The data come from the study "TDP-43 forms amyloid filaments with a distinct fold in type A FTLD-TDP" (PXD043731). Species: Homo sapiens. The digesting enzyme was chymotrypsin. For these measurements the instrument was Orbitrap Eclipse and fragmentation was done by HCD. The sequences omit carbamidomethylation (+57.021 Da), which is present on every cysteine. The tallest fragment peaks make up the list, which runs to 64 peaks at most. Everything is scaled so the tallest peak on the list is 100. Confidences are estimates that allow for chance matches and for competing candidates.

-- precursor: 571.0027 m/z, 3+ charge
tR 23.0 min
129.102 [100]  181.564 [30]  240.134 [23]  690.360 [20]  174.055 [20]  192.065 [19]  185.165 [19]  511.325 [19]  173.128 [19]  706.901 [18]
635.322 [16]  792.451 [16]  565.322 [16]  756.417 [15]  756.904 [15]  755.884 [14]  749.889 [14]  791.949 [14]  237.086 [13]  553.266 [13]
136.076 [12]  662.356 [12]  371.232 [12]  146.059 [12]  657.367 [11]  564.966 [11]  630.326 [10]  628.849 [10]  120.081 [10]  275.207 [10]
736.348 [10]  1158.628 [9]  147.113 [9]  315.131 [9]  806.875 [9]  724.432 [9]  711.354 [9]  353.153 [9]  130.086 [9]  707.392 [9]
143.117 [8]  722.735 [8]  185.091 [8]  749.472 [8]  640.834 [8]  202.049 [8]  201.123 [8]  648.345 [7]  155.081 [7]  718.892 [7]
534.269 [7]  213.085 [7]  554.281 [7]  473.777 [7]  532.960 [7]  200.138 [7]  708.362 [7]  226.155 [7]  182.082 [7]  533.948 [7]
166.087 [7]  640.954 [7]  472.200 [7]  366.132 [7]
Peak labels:
147.113	y1 +K
275.207	y2 +K
628.849	y10++
657.367	y11++ +G
706.901	y12++ +V
791.949	y14++ +AV
200.138	b2 +KA
662.356	b12++
718.892	b13++ +I
129.102	y1-H2O
130.086	y1-NH3
565.322	parent-NH3+++
792.451	y14++ M+1
Top candidate: KAVVGEKIM[Oxidation]HDVIKK (98%)
Modifications: oxidation on M9
Elemental formula: C76H135N21O21S
Monoisotopic mass: 1709.9862 Da
Precursor mass error: +0.0 ppm
Taxon: Homo sapiens
Precursor neutral mass: 1709.986 Da
Stretches of unproven order: E6-V12